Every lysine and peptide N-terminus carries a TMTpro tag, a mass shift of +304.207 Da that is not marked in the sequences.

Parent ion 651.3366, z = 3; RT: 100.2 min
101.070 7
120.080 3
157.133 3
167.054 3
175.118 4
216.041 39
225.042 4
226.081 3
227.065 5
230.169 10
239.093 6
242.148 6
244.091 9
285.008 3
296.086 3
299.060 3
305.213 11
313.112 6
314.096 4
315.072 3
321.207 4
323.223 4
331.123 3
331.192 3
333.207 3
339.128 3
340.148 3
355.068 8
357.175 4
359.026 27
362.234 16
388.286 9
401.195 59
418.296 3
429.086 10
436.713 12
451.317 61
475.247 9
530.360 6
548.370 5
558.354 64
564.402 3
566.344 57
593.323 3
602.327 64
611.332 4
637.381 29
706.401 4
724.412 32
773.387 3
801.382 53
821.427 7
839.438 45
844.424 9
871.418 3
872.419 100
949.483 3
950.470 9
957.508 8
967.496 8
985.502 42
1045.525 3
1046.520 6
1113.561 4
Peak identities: 451.317 [y(1) +K], 566.344 [y(2) +D], 637.381 [y(3) +A], 724.412 [y(4) +S], 839.438 [y(5) +D], 967.496 [y(6) +Q], 362.234 [b(1) +G], 558.354 [b(3) +PV], 801.382 [b(4) +Y[Phospho]], 872.419 [b(5) +A], 985.502 [b(6) +L], 1113.561 [b(7) +Q], 706.401 [y(4)-H2O], 821.427 [y(5)-H2O], 949.483 [y(6)-H2O], 950.470 [y(6)-NH3], 475.247 [y(6)-H2O++], 530.360 [a(3)], 773.387 [a(4)], 844.424 [a(5)], 957.508 [a(6)], 242.148 [internal-LQ], 244.091 [internal-QD], 313.112 [internal-QDS-H2O], 315.072 [internal-Y[Phospho]A], 331.123 [internal-QDS], 357.175 [internal-LQD], 101.070 [Q immonium], 216.041 [Y(ph) immonium], 305.213 [tag ion]
Suggested sequence: GPVY[Phospho]ALQDSADK (0.99)
Modified residues: phosphorylation on Y4
Theoretical neutral mass: 1950.9949 Da
Share of listed intensity explained: 69%
Cleavages seen: 10 of 11
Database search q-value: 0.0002
Neutral mass: 1950.988 Da

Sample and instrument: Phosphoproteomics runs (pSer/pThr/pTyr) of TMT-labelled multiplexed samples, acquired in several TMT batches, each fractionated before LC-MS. Sample details: fraction: 5. Cleavage enzyme: trypsin. Method used for fragmentation: HCD.